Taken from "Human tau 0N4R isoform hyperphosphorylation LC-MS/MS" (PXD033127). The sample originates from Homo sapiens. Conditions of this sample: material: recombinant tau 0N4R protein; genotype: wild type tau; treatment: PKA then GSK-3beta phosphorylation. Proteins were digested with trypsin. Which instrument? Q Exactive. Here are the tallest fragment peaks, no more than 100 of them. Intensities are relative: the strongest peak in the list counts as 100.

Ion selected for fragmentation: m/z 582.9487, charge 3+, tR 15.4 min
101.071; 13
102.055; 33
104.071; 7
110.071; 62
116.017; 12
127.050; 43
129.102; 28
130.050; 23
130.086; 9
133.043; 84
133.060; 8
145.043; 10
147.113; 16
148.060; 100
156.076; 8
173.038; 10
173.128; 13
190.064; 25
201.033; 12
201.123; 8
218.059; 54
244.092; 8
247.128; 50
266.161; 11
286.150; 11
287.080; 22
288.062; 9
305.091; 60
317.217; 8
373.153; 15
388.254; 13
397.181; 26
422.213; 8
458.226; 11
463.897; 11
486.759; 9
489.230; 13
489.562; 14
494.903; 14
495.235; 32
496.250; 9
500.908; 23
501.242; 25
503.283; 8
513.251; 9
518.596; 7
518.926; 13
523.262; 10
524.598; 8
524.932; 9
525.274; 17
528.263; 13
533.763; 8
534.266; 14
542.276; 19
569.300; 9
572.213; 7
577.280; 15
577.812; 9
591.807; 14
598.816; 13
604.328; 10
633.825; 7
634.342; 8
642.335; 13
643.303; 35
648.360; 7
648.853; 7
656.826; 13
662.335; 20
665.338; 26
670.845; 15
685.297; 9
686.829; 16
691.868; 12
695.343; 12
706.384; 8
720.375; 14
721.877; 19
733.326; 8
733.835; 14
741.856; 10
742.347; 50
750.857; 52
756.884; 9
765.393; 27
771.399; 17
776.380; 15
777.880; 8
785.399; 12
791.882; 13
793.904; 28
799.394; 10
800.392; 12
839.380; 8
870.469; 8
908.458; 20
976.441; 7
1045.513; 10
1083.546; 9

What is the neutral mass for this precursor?
That works out to 1745.824 Da: (m/z − 1.00728) × 3.

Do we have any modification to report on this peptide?
Yes, the peptide bears carbamidomethylation on C1.

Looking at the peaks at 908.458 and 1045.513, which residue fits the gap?
A gap of 137.055 fits histidine (H), residue mass 137.059.

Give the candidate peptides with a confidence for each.
C[Carbamidomethyl]GSLGNIHHKPGGGQVE (prob. 0.99)

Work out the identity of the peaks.
148.060 -> y1+, 247.128 -> y2+, 489.230 -> y5+, 643.303 -> y7+, 771.399 -> y8+, 908.458 -> y9+, 1045.513 -> y10+, 523.262 -> y10++, 665.338 -> y13++, 721.877 -> y14++, 765.393 -> y15++, 793.904 -> y16++, 218.059 -> b2+, 305.091 -> b3+, 839.380 -> b8+, 976.441 -> b9+, 686.829 -> b14++, 750.857 -> b15++, 800.392 -> b16++, 130.050 -> y1-H2O+, 656.826 -> y13-NH3++, 756.884 -> y15-NH3++, 287.080 -> b3-H2O+, 572.213 -> b6-NH3+, 685.297 -> b7-NH3+, 741.856 -> b15-H2O++, 742.347 -> b15-NH3++, 791.882 -> b16-NH3++, 133.043 -> a1+, 190.064 -> a2+, 173.128 -> internal SL-CO, 201.123 -> internal SL, 266.161 -> internal HK, 397.181 -> internal PGGGQ, 422.213 -> internal GNIH, 496.250 -> internal PGGGQV, 101.071 -> immonium Q, 102.055 -> immonium E, 110.071 -> immonium H